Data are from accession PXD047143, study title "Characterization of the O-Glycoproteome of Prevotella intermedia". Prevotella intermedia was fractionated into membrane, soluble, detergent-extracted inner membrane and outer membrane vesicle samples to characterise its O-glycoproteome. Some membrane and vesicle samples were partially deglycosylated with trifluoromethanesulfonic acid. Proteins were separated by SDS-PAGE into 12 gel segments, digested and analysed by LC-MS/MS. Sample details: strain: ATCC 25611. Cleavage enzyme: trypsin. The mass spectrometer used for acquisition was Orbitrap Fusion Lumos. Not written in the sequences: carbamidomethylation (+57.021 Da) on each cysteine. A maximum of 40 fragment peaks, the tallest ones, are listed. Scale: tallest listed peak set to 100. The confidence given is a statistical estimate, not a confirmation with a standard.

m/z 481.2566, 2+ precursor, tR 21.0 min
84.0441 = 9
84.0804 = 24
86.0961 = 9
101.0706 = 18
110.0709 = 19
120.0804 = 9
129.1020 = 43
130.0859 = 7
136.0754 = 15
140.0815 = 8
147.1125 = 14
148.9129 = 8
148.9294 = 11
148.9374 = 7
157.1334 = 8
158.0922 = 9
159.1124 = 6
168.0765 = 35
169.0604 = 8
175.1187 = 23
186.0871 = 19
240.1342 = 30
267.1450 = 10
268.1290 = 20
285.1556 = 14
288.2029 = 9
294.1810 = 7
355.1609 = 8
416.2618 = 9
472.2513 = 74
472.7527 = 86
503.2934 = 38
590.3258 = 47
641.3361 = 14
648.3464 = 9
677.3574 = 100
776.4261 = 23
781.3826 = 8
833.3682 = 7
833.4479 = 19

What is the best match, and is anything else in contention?
QGVSSSQIR (confidence 0.99)

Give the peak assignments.
175.12 -> y(1)+, 288.20 -> y(2)+, 416.26 -> y(3)+, 503.29 -> y(4)+, 590.33 -> y(5)+, 677.36 -> y(6)+, 776.43 -> y(7)+, 833.45 -> y(8)+, 186.09 -> b(2)+, 285.16 -> b(3)+, 168.08 -> b(2)-H2O+, 169.06 -> b(2)-NH3+, 267.15 -> b(3)-H2O+, 268.13 -> b(3)-NH3+, 355.16 -> b(4)-NH3+, 101.07 -> a(1)+, 158.09 -> a(2)+, 472.25 -> prec-H2O++, 84.04 -> imm. Q-NH3, 86.10 -> imm. L/I, 472.75 -> prec-H2O++ 13C

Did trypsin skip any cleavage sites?
No missed cleavages.

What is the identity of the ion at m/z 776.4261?
The peak at m/z 776.4261 comes from y(7)+, that is, the last 7 residues (VSSSQIR), charge 1+.

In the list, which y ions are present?
y1, y2, y3, y4, y5, y6, y7 and y8.

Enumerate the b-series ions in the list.
b2 and b3.